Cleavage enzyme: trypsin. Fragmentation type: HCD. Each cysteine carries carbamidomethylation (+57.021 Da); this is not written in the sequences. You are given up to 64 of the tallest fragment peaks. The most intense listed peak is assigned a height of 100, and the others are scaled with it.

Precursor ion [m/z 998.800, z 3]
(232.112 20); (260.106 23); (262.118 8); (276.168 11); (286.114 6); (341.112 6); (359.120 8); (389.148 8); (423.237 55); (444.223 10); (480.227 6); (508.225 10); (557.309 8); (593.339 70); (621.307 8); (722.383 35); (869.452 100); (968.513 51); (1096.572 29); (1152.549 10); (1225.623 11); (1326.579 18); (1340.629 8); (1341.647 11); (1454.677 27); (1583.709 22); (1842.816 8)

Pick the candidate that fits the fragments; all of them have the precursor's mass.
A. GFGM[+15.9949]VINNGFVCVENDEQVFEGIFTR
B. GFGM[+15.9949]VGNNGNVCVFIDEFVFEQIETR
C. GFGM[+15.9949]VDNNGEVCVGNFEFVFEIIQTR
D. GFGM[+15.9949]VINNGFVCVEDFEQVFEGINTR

Answer: A
b and y ions matched in the spectrum: 16 for A, 3 for B, 3 for C and 8 for D.

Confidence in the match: 0.99
Ions assigned:
- 869.452: y7
- 593.339: y5
- 423.237: y3
- 968.513: y8
- 722.383: y6
- 1096.572: y9
- 1454.677: y12
- 260.106: internal VC
- 1583.709: y13
- 232.112: internal VC-CO
- 1225.623: y10
- 276.168: y2
- 444.223: b5-CH4SO
- 1152.549: b11
- 508.225: b5
- 262.118: b3
- 1842.816: y15
- 557.309: b6-CH4SO
- 1340.629: y11
- 359.120: internal END
- 621.307: b6
- 389.148: internal CVE
- 480.227: a5
- 286.114: internal NNG